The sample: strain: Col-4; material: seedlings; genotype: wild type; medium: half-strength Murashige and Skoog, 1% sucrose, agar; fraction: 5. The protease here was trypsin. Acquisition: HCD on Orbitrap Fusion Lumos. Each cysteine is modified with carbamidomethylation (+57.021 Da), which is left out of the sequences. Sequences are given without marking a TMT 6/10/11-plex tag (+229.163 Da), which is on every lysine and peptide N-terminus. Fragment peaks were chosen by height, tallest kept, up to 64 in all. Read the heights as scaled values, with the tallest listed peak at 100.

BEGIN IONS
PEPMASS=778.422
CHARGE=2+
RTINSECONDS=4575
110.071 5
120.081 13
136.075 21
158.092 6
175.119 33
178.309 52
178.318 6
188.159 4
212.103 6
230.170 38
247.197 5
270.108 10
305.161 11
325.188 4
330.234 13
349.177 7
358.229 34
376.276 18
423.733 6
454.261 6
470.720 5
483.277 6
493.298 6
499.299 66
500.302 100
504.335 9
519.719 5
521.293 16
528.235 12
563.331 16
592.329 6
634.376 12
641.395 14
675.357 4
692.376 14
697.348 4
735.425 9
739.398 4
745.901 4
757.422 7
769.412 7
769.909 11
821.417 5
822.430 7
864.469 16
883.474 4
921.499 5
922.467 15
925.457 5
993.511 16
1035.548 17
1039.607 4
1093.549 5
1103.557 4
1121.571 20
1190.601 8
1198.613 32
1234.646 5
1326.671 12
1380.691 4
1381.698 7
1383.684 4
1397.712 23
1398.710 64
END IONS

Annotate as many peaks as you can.
immonium F at 120.08 | immonium Y at 136.08 | y1-NH3 at 158.09 | y1 at 175.12 | tag ion at 230.17 | y2-NH3 at 305.16 | a1 at 330.23 | b1 at 358.23 | a2 at 493.30 | b2 at 521.29 | y4 at 563.33 | b3 at 634.38 | y5 at 692.38 | b4 at 735.43 | precursor-H2O(2+) at 769.41 | precursor-NH3(2+) at 769.91 | y6 at 821.42 | b5 at 864.47 | y7 at 922.47 | b6 at 993.51 | y8 at 1035.55 | b7-H2O at 1103.56 | b7 at 1121.57 | y9 at 1198.61 | b8 at 1234.65

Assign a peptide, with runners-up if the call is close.
QYLTEEQIFR
Certainty: 99%

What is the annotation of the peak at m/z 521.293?
It is b2 at m/z 521.293: the first 2 residues (QY), charge 1+.